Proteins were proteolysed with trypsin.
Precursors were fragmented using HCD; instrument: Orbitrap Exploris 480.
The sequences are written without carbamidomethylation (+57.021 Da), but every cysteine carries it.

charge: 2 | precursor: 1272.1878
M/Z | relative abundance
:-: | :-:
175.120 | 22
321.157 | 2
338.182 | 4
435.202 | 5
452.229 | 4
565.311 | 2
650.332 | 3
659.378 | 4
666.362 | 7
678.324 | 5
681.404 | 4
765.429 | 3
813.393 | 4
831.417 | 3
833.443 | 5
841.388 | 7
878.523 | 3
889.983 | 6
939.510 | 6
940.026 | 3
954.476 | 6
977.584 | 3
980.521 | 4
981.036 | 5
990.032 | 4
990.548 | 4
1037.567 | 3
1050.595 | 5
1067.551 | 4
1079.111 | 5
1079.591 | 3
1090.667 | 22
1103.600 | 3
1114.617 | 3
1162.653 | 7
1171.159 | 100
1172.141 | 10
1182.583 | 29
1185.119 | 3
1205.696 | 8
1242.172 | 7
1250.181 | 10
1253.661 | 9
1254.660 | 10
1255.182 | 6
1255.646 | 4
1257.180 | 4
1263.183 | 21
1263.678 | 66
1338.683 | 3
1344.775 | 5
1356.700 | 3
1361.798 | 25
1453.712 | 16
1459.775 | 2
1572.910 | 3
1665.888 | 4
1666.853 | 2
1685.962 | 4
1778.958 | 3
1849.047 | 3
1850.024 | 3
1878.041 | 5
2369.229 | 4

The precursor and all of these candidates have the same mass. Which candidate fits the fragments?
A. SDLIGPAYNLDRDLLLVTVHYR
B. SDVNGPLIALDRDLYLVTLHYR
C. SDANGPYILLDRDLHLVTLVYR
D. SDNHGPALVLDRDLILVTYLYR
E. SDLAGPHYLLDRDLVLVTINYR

Answer: E

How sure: 99%
Ion assignments: 175.120 y1, 321.157 y2-NH3, 338.182 y2, 435.202 y3-NH3, 452.229 y3, 565.311 y4, 650.332 a7, 666.362 y5, 678.324 b7, 681.404 y11 2+, 765.429 y6, 813.393 a8, 833.443 b15 2+, 841.388 b8, 878.523 y7, 889.983 b16 2+, 939.510 b17 2+, 954.476 b9, 977.584 y8, 981.036 b18-H2O 2+, 990.032 b18 2+, 1037.567 b19-H2O 2+, 1050.595 y17 2+, 1067.551 b10, 1079.111 y18 2+, 1090.667 y9, 1103.600 b20 2+, 1114.617 y19 2+, 1162.653 y20-NH3 2+, 1171.159 y20 2+, 1182.583 b11, 1185.119 b21 2+, 1205.696 y10, 1263.183 precursor-H2O 2+, 1263.678 precursor-NH3 2+, 1338.683 b12, 1344.775 y11-NH3, 1361.798 y11, 1453.712 b13, 1459.775 y12-NH3, 1665.888 b15, 1685.962 y14-NH3, 1778.958 b16, 1849.047 y15-NH3, 1850.024 a17, 1878.041 b17, 2369.229 b21